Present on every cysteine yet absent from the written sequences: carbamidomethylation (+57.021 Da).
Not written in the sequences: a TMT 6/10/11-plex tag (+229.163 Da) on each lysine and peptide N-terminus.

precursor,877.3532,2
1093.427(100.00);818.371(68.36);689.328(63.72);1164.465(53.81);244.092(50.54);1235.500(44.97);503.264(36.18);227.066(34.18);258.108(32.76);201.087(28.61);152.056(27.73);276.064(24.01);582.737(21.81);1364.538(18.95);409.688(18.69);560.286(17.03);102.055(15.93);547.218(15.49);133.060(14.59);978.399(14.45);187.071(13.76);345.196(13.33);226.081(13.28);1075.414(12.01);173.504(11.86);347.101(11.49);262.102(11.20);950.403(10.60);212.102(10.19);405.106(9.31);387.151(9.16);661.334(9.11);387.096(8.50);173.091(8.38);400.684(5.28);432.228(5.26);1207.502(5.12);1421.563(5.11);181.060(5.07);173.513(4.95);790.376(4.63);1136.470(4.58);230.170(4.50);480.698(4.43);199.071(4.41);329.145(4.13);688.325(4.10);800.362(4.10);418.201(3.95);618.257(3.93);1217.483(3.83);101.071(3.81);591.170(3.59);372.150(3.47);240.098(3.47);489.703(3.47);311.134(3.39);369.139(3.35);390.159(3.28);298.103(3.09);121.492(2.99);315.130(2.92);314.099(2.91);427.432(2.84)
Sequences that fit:
  DSAGEECDAAEGAEN	99%
Chemical formula: C64[13C]4H105N18[15N]O33S
Theoretical neutral mass: 1752.6947 Da
Matched intensity: 78%
From protein: 14-3-3 protein theta (YWHAQ, P27348)
Precursor neutral mass: 1752.692 Da
Termini: one end was not made by the enzyme
Order not fixed by the main ion series: none
Peak assignments: 102.06 (imm. E), 133.06 (y1), 173.09 (internal-AE-CO), 187.07 (internal-GE), 201.09 (internal-AE), 230.17 (intact tag), 240.10 (internal-AGE-H2O), 244.09 (y2-H2O), 258.11 (internal-AGE), 262.10 (y2), 276.06 (internal-CD), 315.13 (y3-H2O), 329.15 (internal-AAEG), 345.20 (b1), 347.10 (internal-CDA), 372.15 (y4-H2O), 387.10 (internal-ECD-H2O), 387.15 (internal-AGEE), 390.16 (y4), 405.11 (internal-ECD), 432.23 (b2), 503.26 (b3), 560.29 (b4), 661.33 (a5), 689.33 (b5), 790.38 (a6), 800.36 (b6-H2O), 818.37 (b6), 950.40 (a7), 978.40 (b7), 1075.41 (b8-H2O), 1093.43 (b8), 1136.47 (a9), 1164.47 (b9), 1207.50 (a10), 1217.48 (b10-H2O), 1235.50 (b10), 1364.54 (b11), 1421.56 (b12)

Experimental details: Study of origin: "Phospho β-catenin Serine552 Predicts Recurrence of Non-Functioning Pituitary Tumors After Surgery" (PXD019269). Species sampled: Homo sapiens. Experimental condition: material: pituitary tumour tissue; clinical group: non-functioning pituitary tumour; extract: TiO2 phosphopeptide enrichment; tmt channels: non-invasive/non-recurrent (126), invasive (127, 129), recurrent (130); fraction: bRPLC fraction 4. Digested with trypsin. Mass spectrometer: LTQ Orbitrap. Fragmentation method: HCD.